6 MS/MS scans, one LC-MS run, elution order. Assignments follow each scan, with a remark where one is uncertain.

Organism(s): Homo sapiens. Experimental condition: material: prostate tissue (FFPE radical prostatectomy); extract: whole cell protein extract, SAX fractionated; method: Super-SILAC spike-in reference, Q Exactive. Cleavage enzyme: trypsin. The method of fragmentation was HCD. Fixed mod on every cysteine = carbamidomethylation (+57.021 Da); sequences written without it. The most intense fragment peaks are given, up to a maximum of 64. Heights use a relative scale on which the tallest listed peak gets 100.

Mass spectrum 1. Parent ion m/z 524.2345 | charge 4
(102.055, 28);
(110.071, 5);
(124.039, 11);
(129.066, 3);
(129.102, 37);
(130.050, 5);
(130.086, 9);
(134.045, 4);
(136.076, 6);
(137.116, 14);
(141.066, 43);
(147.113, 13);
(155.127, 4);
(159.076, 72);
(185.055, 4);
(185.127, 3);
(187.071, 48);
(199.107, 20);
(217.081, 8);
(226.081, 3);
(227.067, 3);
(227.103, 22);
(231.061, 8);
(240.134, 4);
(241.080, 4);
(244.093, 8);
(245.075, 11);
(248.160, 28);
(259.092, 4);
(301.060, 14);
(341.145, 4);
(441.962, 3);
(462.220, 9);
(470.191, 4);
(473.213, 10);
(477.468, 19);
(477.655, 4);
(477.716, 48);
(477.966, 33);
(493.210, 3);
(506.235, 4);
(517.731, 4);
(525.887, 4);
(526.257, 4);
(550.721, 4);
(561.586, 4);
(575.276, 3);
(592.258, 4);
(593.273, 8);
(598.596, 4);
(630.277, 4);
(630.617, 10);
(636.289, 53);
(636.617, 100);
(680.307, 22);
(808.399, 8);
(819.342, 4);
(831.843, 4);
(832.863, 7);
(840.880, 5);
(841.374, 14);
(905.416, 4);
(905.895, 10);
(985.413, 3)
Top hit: GEPENEEKEEN[Deamidated]KSSEETK
Confidence: likely
Close rivals: GEPEN[Deamidated]EEKEENKSSEETK [unlikely]
Annotation under the best match: 147.11 [y1] | 248.16 [y2] | 593.27 [y5] | 680.31 [y6] | 808.40 [y7] | 462.22 [y8 2+] | 841.37 [y14 2+] | 905.90 [y15 2+] | 636.62 [y16 3+] | 477.72 [y16 4+] | 187.07 [b2] | 129.10 [y1-H2O] | 130.09 [y1-NH3] | 905.42 [y8-H2O] | 517.73 [y9-H2O 2+] | 832.86 [y14-NH3 2+] | 159.08 [a2] | 199.11 [EP-CO internal] | 217.08 [SE internal] | 226.08 [EN-H2O internal] | 227.07 [EN[Deamidated]-H2O internal] | 227.10 [EP internal] | 241.08 [EE-H2O internal] | 244.09 [EN internal] | 245.08 [EN[Deamidated] internal] | 259.09 [EE internal] | 341.15 [PEN internal] | 470.19 [EPEN internal] | 102.06 [immonium E] | 477.97 [y16 4+ isotope]

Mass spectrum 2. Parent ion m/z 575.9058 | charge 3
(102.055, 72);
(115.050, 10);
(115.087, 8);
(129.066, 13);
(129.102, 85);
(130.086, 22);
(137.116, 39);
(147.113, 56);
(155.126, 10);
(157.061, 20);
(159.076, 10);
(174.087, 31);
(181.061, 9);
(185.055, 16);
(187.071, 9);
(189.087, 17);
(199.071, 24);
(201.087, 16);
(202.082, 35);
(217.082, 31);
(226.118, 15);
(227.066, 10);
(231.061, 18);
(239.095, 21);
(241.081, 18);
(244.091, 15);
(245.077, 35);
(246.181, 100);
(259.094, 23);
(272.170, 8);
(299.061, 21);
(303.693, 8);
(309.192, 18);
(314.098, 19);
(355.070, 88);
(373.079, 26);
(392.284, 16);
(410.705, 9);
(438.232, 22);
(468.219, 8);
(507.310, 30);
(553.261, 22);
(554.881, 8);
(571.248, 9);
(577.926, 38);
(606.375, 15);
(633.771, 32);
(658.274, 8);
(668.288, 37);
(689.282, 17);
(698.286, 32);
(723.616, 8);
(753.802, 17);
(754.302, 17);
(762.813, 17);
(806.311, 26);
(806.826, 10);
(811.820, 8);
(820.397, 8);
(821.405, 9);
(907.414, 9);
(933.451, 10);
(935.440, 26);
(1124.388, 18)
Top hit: NSQ[Deamidated]EDSEDSEDKDVK
Confidence: confident
Mods: deamidation on Q3 | Molecular formula: C66H104N18O36 | Mass error: +5.5 ppm | Cleavages seen: 7 of 14
Annotation: 147.11 [y1] | 246.18 [y2] | 820.40 [y7] | 410.71 [y7 2+] | 468.22 [y8 2+] | 633.77 [y11 2+] | 698.29 [y12 2+] | 762.81 [y13 2+] | 202.08 [b2] | 129.10 [y1-H2O] | 130.09 [y1-NH3] | 689.28 [y12-H2O 2+] | 753.80 [y13-H2O 2+] | 754.30 [y13-NH3 2+] | 185.06 [b2-NH3] | 314.10 [b3-NH3] | 174.09 [a2] | 102.06 [immonium E]

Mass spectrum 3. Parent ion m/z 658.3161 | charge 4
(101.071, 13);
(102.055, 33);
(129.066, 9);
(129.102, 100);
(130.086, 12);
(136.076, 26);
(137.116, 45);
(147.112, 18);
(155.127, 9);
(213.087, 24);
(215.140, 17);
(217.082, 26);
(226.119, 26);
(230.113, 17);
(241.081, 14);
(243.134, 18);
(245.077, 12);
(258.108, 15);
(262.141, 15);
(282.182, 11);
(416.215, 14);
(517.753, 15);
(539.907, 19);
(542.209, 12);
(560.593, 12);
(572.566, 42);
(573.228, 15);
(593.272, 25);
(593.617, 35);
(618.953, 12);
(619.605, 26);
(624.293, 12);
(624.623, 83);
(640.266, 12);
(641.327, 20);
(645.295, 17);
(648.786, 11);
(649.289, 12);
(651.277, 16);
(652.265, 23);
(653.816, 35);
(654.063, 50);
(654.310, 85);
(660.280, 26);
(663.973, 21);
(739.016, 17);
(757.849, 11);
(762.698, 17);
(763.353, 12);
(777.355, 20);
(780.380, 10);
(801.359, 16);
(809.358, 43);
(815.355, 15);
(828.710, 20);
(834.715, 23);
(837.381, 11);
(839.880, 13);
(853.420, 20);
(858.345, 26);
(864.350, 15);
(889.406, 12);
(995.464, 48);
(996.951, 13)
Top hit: KTDAPQPDVKEEEEEKEEEKDK
Confidence: probable
Mods: none | Molecular formula: C109H176N28O47 | Mass error: +4.2 ppm | Cleavages seen: 10 of 21
Annotation: 147.11 [y1] | 262.14 [y2] | 777.36 [y6] | 517.75 [y8 2+] | 839.88 [y13 2+] | 889.41 [y14 2+] | 593.27 [y14 3+] | 995.46 [y16 2+] | 663.97 [y16 3+] | 739.02 [y18 3+] | 762.70 [y19 3+] | 834.72 [y21 3+] | 416.22 [b4] | 641.33 [b6] | 853.42 [b8] | 828.71 [b21 3+] | 129.10 [y1-H2O] | 130.09 [y1-NH3] | 624.29 [b6-NH3] | 653.82 [prec-H2O 4+] | 654.06 [prec-NH3 4+] | 101.07 [immonium Q] | 102.06 [immonium E] | 654.31 [prec-NH3 4+ isotope]

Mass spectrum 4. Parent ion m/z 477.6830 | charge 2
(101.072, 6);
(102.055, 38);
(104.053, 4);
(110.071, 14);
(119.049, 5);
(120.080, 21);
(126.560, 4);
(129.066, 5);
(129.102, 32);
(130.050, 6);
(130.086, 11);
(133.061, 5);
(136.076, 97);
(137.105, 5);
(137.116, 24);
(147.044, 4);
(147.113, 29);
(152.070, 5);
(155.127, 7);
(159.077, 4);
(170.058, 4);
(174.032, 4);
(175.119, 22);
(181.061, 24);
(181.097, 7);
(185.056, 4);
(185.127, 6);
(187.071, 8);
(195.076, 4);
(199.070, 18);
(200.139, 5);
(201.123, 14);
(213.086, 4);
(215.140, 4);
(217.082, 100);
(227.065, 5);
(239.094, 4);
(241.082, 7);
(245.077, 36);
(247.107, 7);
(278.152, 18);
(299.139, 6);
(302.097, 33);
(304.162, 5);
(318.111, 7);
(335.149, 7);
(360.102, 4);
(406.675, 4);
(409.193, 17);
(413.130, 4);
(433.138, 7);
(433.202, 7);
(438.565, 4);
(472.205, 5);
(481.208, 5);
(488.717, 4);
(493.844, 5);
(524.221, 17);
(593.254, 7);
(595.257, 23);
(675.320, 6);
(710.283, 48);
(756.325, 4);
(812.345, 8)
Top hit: DEDADMMK
Confidence: confident
Mods: none | Molecular formula: C36H59N9O17S2 | Mass error: +4.6 ppm | Cleavages seen: 6 of 7
Annotation: 147.11 [y1] | 278.15 [y2] | 409.19 [y3] | 524.22 [y4] | 595.26 [y5] | 710.28 [y6] | 245.08 [b2] | 360.10 [b3] | 129.10 [y1-H2O] | 130.09 [y1-NH3] | 227.07 [b2-H2O] | 413.13 [b4-H2O] | 217.08 [a2] | 302.10 [DAD internal] | 318.11 [ADM internal] | 433.14 [DADM internal] | 102.06 [immonium E] | 104.05 [immonium M]

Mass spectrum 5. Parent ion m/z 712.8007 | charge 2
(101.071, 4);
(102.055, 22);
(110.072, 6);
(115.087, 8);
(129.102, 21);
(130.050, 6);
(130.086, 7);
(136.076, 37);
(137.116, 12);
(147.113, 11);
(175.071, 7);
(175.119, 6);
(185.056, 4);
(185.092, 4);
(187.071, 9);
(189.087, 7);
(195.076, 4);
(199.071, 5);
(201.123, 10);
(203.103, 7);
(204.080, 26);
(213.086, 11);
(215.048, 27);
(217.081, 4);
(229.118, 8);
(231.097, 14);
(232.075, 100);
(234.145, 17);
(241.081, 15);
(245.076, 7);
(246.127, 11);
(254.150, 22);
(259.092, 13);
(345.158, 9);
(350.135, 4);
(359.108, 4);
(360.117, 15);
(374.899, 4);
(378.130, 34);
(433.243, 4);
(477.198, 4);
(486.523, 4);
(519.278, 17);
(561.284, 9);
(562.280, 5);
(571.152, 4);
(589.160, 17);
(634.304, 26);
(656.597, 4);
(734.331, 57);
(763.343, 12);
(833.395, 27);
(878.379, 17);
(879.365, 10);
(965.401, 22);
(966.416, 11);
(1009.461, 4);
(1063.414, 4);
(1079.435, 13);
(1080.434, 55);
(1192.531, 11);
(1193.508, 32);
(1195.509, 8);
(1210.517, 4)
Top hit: ACIDSN[Deamidated]EDGDLSK
Confidence: confident
Mods: deamidation on N6 | Molecular formula: C55H89N15O27S | Mass error: +6.7 ppm | Cleavages seen: 9 of 12
Annotation: 147.11 [y1] | 234.15 [y2] | 519.28 [y5] | 634.30 [y6] | 763.34 [y7] | 878.38 [y8] | 965.40 [y9] | 1080.43 [y10] | 1193.51 [y11] | 232.08 [b2] | 345.16 [b3] | 129.10 [y1-H2O] | 130.09 [y1-NH3] | 1063.41 [y10-NH3] | 204.08 [a2] | 102.06 [immonium E]

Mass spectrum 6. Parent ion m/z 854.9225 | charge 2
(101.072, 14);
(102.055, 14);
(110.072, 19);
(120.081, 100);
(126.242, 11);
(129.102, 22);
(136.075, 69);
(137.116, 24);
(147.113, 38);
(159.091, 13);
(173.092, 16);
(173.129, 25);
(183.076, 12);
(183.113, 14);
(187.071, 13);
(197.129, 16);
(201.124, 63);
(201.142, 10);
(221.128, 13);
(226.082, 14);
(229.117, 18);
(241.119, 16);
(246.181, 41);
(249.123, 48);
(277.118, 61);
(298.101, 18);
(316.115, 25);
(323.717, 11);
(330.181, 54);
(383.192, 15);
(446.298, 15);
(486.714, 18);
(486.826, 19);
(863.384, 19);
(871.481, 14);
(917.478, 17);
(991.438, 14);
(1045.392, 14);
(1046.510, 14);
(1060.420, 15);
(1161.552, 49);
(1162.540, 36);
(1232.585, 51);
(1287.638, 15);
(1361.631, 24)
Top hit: VTFEADENEN[Deamidated]ITVVK
Confidence: possible
Close rivals: VTFEADEN[Deamidated]ENITVVK [possible]
Annotation under the best match: 147.11 [y1] | 246.18 [y2] | 446.30 [y4] | 917.48 [y8] | 1161.55 [y10] | 1232.59 [y11] | 1361.63 [y12] | 201.12 [b2] | 129.10 [y1-H2O] | 183.11 [b2-H2O] | 330.18 [b3-H2O] | 173.13 [a2] | 187.07 [AD internal] | 221.13 [TF-CO internal] | 229.12 [N[Deamidated]I internal] | 249.12 [TF internal] | 277.12 [FE internal] | 298.10 [EAD-H2O internal] | 316.12 [EAD internal] | 102.06 [immonium E] | 120.08 [immonium F]